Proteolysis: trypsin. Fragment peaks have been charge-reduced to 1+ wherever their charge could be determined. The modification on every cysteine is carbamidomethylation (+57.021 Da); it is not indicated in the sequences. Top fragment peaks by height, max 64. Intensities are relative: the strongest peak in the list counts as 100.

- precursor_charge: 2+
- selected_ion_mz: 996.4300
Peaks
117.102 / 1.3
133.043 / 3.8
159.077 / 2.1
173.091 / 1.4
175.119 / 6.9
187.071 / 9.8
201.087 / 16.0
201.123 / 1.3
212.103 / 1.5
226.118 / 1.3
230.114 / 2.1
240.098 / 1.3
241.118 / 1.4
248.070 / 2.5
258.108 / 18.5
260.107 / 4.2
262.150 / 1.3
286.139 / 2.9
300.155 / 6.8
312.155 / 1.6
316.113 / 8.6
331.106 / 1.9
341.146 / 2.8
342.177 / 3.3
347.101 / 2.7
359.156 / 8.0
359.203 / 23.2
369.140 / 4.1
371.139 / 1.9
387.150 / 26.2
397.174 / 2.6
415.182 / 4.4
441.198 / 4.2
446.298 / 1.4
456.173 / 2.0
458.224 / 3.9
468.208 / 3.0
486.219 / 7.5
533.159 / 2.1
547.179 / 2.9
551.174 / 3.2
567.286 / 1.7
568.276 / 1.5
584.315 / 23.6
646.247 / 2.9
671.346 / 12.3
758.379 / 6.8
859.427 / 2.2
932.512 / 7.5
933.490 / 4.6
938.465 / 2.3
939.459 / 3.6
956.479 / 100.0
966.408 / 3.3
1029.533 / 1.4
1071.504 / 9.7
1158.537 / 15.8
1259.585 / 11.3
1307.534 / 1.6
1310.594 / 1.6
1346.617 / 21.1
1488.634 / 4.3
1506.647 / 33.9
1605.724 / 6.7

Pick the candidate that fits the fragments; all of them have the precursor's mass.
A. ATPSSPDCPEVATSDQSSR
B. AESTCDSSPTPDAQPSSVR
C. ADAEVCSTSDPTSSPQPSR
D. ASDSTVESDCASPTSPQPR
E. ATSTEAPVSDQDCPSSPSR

C, peptide ADAEVCSTSDPTSSPQPSR. b and y ions matched in the spectrum: 3 for A, 4 for B, 19 for C, 3 for D and 4 for E.

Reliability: 99%
What each peak is: 956.479 y(9); 1506.647 y(14); 387.150 b(4); 584.315 y(5); 359.203 y(3); 1346.617 y(13); 258.108 b(3); 201.087 int(AE); 1158.537 y(11); 671.346 y(6); 1259.585 y(12); 187.071 b(2); 1071.504 y(10); 316.113 int(DAE); 359.156 a(4); 486.219 b(5); 175.119 y(1); 758.379 y(7); 300.155 int(AEV); 1605.724 y(15); 415.182 int(DAEV); 1488.634 y(14)-H2O; 260.107 int(VC); 369.140 b(4)-H2O; 458.224 a(5); 133.043 imm C(cam); 939.459 y(9)-NH3; 342.177 y(3)-NH3; 468.208 b(5)-H2O; 646.247 b(6); 286.139 int(PTS); 248.070 int(CS); 938.465 y(9)-H2O; 859.427 y(8); 159.077 a(2); 230.114 a(3); 567.286 y(5)-NH3; 173.091 int(AE-CO); 262.150 y(2); 226.118 int(PQ); 240.098 b(3)-H2O